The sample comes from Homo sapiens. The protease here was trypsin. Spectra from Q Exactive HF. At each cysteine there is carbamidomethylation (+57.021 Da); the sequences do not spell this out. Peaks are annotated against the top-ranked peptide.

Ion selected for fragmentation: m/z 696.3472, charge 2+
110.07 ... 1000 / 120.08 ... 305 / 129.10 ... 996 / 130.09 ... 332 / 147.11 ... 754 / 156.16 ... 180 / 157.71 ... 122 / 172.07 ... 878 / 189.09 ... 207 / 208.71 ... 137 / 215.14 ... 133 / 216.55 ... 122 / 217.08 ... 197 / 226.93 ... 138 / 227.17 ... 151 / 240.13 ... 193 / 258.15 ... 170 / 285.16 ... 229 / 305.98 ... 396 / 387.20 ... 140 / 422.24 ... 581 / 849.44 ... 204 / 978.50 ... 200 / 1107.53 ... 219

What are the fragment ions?
120.08  imm. F
129.10  y1-H2O
130.09  y1-NH3
147.11  y1
172.07  b2
258.15  y2-NH3
285.16  b3
422.24  y3
849.44  y7
978.50  y8
1107.53  y9

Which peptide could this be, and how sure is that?
GNLEEAQEVFQK
Reliability: 99%

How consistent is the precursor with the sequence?
We calculate m/z 696.3437, so the error is +5.0 ppm.

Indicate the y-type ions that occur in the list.
y1, y3, y7, y8 and y9.